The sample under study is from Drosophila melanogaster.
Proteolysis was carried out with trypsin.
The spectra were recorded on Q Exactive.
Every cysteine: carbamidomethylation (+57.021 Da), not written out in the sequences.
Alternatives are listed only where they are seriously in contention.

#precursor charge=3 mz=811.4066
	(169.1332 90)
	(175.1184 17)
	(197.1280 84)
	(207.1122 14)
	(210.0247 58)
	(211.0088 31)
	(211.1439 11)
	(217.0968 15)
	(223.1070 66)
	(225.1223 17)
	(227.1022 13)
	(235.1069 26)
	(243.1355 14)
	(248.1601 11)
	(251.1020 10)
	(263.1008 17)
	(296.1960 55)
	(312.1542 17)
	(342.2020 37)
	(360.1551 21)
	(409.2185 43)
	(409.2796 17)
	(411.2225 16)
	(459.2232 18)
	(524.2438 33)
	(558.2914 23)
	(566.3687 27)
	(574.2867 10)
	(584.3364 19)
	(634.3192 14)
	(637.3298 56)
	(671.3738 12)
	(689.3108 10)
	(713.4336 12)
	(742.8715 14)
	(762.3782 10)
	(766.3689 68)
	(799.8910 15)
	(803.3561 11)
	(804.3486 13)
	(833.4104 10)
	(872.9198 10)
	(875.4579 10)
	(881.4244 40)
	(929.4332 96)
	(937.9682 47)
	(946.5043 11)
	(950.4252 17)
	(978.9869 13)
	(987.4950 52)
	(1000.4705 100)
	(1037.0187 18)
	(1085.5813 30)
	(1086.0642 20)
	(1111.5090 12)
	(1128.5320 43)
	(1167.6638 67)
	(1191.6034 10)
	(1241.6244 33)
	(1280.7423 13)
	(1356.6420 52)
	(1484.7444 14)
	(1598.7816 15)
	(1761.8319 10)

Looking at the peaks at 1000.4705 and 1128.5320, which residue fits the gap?
The observed gap, 128.0615, agrees with the residue mass of glutamine (Q), 128.0586.

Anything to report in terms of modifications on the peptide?
No reportable modification.

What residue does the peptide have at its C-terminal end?
R, that is, arginine.

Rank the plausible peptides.
FDPVVLYNKDLQAYEIDYAR
P(correct): 99%
Alternatives: n/a

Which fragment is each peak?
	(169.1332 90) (int PV-CO)
	(175.1184 17) (y1)
	(197.1280 84) (int PV)
	(207.1122 14) (?)
	(210.0247 58) (?)
	(211.0088 31) (?)
	(211.1439 11) (?)
	(217.0968 15) (?)
	(223.1070 66) (?)
	(225.1223 17) (int EI-H2O)
	(227.1022 13) (?)
	(235.1069 26) (a2)
	(243.1355 14) (int EI)
	(248.1601 11) (?)
	(251.1020 10) (?)
	(263.1008 17) (b2)
	(296.1960 55) (int PVV)
	(312.1542 17) (int DPV)
	(342.2020 37) (?)
	(360.1551 21) (b3)
	(409.2185 43) (y3)
	(409.2796 17) (int PVVL)
	(411.2225 16) (int DPVV)
	(459.2232 18) (b4)
	(524.2438 33) (y4)
	(558.2914 23) (b5)
	(566.3687 27) (?)
	(574.2867 10) (?)
	(584.3364 19) (?)
	(634.3192 14) (?)
	(637.3298 56) (y5)
	(671.3738 12) (b6)
	(689.3108 10) (?)
	(713.4336 12) (?)
	(742.8715 14) (y12^2+)
	(762.3782 10) (?)
	(766.3689 68) (y6)
	(799.8910 15) (y13^2+)
	(803.3561 11) (?)
	(804.3486 13) (?)
	(833.4104 10) (?)
	(872.9198 10) (y14-NH3^2+)
	(875.4579 10) (?)
	(881.4244 40) (y14^2+)
	(929.4332 96) (y7)
	(937.9682 47) (y15^2+)
	(946.5043 11) (?)
	(950.4252 17) (?)
	(978.9869 13) (y16-NH3^2+)
	(987.4950 52) (y16^2+)
	(1000.4705 100) (y8)
	(1037.0187 18) (?)
	(1085.5813 30) (?)
	(1086.0642 20) (?)
	(1111.5090 12) (y9-NH3)
	(1128.5320 43) (y9)
	(1167.6638 67) (?)
	(1191.6034 10) (b10)
	(1241.6244 33) (y10)
	(1280.7423 13) (?)
	(1356.6420 52) (y11)
	(1484.7444 14) (y12)
	(1598.7816 15) (y13)
	(1761.8319 10) (y14)

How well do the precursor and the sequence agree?
A theoretical m/z of 811.4093 puts the error at -3.3 ppm.

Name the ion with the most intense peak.
m/z 1000.4705 is y8: the last 8 residues (AYEIDYAR), charge 1+.

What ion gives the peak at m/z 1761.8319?
m/z 1761.8319 is due to y14, that is, the last 14 residues (YNKDLQAYEIDYAR), charge 1+.

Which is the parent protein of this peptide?
Inwardly rectifying potassium channel 2, isoform D (Irk2, A0A0B4LHI9), residues 386 to 405 (not unique: other genes encoding it, 1).